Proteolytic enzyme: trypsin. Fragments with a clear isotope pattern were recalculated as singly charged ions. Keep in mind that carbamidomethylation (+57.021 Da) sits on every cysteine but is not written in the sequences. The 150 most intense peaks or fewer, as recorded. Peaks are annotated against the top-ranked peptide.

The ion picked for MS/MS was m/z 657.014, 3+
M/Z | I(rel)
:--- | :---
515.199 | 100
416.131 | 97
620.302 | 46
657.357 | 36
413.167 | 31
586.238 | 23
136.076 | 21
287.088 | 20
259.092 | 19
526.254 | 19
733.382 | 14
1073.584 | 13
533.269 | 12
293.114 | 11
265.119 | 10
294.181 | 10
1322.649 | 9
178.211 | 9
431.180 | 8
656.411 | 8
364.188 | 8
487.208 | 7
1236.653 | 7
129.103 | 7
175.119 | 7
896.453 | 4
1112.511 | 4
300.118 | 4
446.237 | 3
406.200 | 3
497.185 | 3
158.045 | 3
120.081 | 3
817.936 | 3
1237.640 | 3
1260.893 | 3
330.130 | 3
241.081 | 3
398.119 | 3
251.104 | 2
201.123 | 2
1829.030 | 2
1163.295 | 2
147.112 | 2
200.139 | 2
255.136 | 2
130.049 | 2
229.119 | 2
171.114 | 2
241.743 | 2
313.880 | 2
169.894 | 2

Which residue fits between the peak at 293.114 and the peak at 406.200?
The observed gap, 113.086, agrees with the residue mass of leucine or isoleucine (L/I), 113.084.

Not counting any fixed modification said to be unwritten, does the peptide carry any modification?
No reportable modification.

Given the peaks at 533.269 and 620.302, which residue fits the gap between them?
The spacing of 87.033 matches serine (S), whose residue mass is 87.032.

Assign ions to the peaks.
{"175.119": "y1", "446.237": "y4", "533.269": "y5", "620.302": "y6", "733.382": "y7", "896.453": "y8", "1112.511": "y10", "1322.649": "y12", "293.114": "b2", "406.200": "b3", "1073.584": "b9", "1236.653": "b10", "265.119": "a2", "364.188": "int(YIS)", "136.076": "Imm-Y"}

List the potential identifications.
YEILKPISEYISSGVDR, secure, 99%

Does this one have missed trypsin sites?
Count: 0.